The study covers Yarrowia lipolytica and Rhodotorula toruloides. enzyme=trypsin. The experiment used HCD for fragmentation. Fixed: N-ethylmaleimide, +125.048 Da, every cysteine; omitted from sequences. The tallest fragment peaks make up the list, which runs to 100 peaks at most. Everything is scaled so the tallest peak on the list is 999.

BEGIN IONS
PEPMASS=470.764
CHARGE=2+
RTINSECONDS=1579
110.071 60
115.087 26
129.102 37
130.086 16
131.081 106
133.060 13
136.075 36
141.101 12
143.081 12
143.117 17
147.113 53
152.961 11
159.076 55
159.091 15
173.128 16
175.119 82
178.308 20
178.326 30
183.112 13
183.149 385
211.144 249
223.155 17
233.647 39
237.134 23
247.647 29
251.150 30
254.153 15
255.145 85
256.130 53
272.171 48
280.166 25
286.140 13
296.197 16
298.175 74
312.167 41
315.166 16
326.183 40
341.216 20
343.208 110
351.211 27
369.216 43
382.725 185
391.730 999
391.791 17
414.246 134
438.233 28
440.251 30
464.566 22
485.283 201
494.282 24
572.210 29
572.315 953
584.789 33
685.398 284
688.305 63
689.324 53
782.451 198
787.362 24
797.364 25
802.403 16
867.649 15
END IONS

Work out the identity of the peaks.
175.119: y1 +R, 343.208: y3 +PA, 414.246: y4 +A, 485.283: y5 +A, 572.315: y6 +S, 685.398: y7 +L, 782.451: y8 +P, 391.730: y8++, 159.076: b2 +SA, 256.130: b3 +P, 369.216: b4 +L, 326.183: y3-NH3, 382.725: y8-H2O++, 438.233: b5-H2O, 131.081: a2, 341.216: a4, 115.087: int(AA-CO), 143.081: int(AA), 183.149: int(PL-CO), 211.144: int(PL), 280.166: int(PLS-H2O), 298.175: int(PLS), 440.251: int(PLSAA)

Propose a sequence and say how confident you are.
SAPLSAAPAR, probability 95%

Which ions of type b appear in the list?
b2, b3 and b4.

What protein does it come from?
RHTO0S01e18382g1_1 (RHTO0S_01e18382g, A0A061AFF7, Rhodotorula toruloides), residues 244 to 253 (shared; other genes: 2).